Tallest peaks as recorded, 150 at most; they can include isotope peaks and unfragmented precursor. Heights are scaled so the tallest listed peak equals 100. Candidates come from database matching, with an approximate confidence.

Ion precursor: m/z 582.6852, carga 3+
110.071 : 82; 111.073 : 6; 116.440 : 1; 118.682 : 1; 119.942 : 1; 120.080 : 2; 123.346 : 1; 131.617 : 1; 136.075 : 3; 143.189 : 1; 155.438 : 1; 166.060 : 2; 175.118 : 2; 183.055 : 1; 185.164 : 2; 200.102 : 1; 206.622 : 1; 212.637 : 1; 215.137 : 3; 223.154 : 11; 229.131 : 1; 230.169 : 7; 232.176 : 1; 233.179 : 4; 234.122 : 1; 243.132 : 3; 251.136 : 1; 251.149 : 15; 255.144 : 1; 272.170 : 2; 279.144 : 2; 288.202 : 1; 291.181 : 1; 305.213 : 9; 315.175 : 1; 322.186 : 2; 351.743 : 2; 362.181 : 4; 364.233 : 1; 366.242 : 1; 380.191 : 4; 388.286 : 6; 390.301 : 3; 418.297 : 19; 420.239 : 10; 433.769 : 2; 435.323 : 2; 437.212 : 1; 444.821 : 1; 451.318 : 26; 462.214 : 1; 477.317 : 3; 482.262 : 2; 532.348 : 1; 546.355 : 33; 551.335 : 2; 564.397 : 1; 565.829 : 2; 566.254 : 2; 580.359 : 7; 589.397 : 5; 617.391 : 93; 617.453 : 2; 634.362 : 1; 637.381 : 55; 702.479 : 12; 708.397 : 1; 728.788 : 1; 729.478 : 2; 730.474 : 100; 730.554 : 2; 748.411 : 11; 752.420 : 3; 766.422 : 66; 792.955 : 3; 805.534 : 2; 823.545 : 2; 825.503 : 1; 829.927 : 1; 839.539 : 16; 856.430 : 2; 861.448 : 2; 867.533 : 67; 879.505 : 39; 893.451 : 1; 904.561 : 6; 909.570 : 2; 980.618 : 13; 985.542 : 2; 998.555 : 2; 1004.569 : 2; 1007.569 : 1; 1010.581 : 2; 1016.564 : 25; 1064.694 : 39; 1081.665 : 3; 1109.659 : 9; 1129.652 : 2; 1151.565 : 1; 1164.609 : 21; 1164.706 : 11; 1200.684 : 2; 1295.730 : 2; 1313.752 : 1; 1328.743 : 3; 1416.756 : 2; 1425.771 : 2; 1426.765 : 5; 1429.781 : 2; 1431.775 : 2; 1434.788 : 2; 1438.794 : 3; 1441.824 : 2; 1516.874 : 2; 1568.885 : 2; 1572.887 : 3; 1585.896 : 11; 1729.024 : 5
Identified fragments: y(1) 451.32, y(2) 580.36, y(3) 637.38, y(4) 766.42, y(5) 879.51, y(6) 1016.56, y(7) 1129.65, y(8) 1200.68, y(9) 1328.74, b(1) 418.30, b(2) 546.36, b(3) 617.39, b(4) 730.47, b(5) 867.53, b(6) 980.62, b(7) 1109.66, b(9) 1295.73, y(4)-H2O 748.41, y(6)-H2O 998.56, a(1) 390.30, a(3) 589.40, a(4) 702.48, a(5) 839.54, a(7) 1081.67, internal QA 200.10, internal LE-CO 215.14, internal IH-CO 223.15, internal LE 243.13, internal IH 251.15, internal AIH 322.19, internal HLE-H2O 362.18, internal IHL 364.23, internal HLE 380.19, internal HLEG 437.21, imm(H) 110.07, tag ion 305.21, imm(H) M+1 111.07
First choice: [TMTpro]-LQAIHLEGEK[TMTpro]
Confidence: 0.99
PTMs: a TMTpro tag on the N-terminus and a TMTpro tag on K10
Elemental formula: C66[13C]14H134N16[15N]4O22
Precursor error: +0.3 ppm
Backbone bonds with an ion: 9 of 9
Protein match: Myomesin 2 (Myom2, Q14BI5)
Organism: Mus musculus
Measured neutral mass: 1745.034 Da

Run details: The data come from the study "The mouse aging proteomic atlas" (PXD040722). The material is from Mus musculus. Recorded for this sample: strain: C57BL/6J; genotype: wild type; mixed in run: ages 6, 15, 24 and 30 months. The proteins had been digested by trypsin. Recorded on Orbitrap Fusion Lumos.